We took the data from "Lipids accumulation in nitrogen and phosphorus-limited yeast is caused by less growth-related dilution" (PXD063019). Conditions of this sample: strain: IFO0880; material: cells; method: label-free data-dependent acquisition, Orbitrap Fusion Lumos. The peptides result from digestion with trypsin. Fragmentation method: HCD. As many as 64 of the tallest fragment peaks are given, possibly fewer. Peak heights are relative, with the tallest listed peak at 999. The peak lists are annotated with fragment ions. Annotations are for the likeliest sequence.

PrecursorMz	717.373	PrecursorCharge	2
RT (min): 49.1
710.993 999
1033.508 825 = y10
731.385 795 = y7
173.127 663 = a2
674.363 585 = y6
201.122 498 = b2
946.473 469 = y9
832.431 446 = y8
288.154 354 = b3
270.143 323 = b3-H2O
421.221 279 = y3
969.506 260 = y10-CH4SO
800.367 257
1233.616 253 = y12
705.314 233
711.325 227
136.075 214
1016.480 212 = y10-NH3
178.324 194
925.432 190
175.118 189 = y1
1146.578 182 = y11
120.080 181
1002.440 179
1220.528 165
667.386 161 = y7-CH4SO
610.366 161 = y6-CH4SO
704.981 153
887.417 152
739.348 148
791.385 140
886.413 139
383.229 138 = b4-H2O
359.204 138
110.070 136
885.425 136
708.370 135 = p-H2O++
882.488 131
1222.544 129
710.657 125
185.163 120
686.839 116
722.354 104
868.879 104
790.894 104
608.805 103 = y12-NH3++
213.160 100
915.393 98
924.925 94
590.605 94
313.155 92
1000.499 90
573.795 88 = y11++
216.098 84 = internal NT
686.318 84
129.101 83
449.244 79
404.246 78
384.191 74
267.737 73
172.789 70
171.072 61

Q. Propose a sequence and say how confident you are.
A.
- SISLSNTGPGVM[+15.9949]VR, highly likely

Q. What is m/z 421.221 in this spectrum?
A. The ion at m/z 421.221 is y3, corresponding to the last 3 residues (MVR), charge 1+.

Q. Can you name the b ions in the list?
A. b2 and b3.

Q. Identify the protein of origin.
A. Large ribosomal subunit protein uL2m (RHTO0S_03e01838g, A0A061ATI6, Rhodotorula toruloides), residues 261 to 274 (shared; other genes: 2).

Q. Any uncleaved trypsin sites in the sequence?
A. Zero.